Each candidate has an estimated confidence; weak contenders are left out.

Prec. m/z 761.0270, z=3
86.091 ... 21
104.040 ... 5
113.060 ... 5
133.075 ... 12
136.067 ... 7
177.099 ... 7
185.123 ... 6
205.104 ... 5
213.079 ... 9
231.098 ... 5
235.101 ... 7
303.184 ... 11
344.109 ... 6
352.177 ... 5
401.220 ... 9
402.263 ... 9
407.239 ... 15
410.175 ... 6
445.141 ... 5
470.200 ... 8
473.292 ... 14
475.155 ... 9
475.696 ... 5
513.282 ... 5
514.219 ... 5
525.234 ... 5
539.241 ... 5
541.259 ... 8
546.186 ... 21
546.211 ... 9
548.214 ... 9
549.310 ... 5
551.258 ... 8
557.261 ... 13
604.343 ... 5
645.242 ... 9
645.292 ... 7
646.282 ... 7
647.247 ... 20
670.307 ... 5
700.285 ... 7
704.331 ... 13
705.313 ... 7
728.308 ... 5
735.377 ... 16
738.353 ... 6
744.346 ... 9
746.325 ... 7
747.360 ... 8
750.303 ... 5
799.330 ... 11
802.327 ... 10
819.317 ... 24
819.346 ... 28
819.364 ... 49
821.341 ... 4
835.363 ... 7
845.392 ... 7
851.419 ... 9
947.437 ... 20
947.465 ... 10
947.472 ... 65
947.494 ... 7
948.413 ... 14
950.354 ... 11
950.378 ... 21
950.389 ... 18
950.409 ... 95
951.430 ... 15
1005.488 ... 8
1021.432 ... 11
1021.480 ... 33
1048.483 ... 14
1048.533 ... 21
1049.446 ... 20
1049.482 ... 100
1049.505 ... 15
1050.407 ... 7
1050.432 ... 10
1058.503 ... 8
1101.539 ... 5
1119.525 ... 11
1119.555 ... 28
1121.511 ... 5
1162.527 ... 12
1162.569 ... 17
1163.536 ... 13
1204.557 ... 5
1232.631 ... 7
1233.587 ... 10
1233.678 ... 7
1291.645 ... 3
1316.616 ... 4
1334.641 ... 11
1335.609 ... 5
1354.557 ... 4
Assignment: N[+0.9840]GRIDFDMVIATPDMMAVVGK
Confidence: 0.95
Elemental formula: C98H161N25O31S3
Mass error: -15.8 ppm
Intensity explained: 40%
Bond coverage: 11 of 20
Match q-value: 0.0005
Species: Helicobacter pylori
Stretches of unproven order: N1-D5, P13-D14, M16-A17, V18-K21
Fragment matches:
b9	1049.48
b8	950.41
y9	947.47
b7	819.36
y11	1119.56
y10	1048.53
b10	1162.57
y7	735.38
b5	557.26
b6	704.33
b12	1334.64
b7-NH3	802.33
b11	1233.59
y4	402.26
internal MAVV	401.22
y12	1232.63
b8++	475.70
b9++	525.23
y6	604.34
y11-H2O	1101.54
b12-H2O	1316.62

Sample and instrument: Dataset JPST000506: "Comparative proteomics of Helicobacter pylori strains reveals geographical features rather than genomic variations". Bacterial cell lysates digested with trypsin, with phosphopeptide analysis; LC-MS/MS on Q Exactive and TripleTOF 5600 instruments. Recorded for this sample: organism: Helicobacter pylori. The enzyme used for digestion was trypsin.